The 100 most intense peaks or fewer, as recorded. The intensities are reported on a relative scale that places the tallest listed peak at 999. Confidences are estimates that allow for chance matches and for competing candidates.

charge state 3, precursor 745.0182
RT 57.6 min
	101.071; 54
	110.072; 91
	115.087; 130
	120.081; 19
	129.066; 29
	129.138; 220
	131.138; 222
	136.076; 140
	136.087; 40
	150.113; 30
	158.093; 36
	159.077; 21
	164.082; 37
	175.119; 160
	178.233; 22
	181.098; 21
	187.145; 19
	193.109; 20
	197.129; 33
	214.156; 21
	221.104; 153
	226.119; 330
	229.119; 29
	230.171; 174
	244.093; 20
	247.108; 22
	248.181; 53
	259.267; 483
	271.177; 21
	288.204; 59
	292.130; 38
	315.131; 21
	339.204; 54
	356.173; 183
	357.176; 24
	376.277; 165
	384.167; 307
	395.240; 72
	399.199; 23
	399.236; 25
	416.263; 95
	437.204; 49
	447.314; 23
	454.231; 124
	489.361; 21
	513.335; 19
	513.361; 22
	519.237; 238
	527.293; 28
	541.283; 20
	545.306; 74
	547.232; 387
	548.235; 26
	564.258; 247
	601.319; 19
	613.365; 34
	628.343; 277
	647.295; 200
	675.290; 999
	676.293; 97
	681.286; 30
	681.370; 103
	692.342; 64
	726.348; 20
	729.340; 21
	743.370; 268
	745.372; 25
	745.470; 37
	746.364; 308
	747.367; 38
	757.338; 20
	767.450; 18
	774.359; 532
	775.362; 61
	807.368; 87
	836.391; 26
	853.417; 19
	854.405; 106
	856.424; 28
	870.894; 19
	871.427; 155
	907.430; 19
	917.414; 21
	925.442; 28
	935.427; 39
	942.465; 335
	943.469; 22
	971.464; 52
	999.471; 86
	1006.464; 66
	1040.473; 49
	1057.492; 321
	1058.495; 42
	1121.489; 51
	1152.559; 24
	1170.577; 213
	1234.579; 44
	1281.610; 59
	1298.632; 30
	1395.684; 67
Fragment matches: Q immonium at 101.071, reporter at 129.138, reporter at 131.138, Y immonium at 136.076, y1-NH3 at 158.093, y1 at 175.119, y2-NH3 at 271.177, y2 at 288.204, DAQ internal at 315.131, PQL internal at 339.204, QLD internal at 357.176, y3-NH3 at 399.236, y3 at 416.263, PQLD internal at 454.231, y4-H2O at 527.293, y4 at 545.306, y5-CH4SO at 628.343, y5 at 692.342, y6-CH4SO at 743.370, y6 at 807.368, y7-CH4SO at 871.427, y7-H2O at 917.414, y15^2 at 925.442, y7 at 935.427, y8-CH4SO at 942.465, y8-CH4SO+i at 943.469, y8 at 1006.464, y9-CH4SO at 1057.492, y9-CH4SO+i at 1058.495, y9 at 1121.489, y10-CH4SO at 1170.577, y10 at 1234.579, y11-CH4SO at 1298.632, y12-CH4SO at 1395.684
Interpretation: YGYYQVPQLDAQDM[+15.9949]EQLR
Est. probability: 0.90
Could also be: n/a
Bonds covered: 11 of 17
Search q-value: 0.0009
Neutral mass: 2232.033 Da
Order taken from the database: Y1-Y3, Y4-Q8

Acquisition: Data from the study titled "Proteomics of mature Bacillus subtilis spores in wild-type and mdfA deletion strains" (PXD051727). The specimen is from Bacillus subtilis PY79. Digest: trypsin. Acquisition instrument: Orbitrap Fusion.